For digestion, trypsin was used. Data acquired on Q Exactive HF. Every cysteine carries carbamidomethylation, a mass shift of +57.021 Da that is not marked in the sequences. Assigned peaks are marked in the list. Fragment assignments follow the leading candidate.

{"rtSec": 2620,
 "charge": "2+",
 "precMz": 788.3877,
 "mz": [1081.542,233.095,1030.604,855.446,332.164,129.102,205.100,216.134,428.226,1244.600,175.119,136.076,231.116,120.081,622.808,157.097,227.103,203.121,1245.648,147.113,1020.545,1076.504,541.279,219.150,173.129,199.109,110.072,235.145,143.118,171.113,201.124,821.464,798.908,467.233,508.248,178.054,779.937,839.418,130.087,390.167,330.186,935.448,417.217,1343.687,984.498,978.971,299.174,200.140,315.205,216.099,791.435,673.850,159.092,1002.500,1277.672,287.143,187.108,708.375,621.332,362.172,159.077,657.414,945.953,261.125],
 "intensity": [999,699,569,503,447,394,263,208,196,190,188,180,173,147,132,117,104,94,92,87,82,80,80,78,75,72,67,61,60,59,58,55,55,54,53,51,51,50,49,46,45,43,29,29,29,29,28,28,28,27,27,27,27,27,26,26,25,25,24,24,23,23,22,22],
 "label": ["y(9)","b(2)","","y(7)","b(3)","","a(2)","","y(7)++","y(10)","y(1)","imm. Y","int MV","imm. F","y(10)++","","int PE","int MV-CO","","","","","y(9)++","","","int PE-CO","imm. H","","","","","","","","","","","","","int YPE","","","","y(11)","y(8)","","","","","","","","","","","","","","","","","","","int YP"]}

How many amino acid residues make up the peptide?
Residues: 13.

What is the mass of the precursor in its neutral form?
Neutral mass = 2 × (m/z − 1.00728) = 1574.761 Da.

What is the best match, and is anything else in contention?
TMVYPEPGFELHR (high, 98%)

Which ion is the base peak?
The identity of the m/z 1081.542 peak is y(9): the last 9 residues (PEPGFELHR), charge 1+.

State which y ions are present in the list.
y1, y7, y8, y9, y10 and y11.

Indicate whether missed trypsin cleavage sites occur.
The peptide contains none.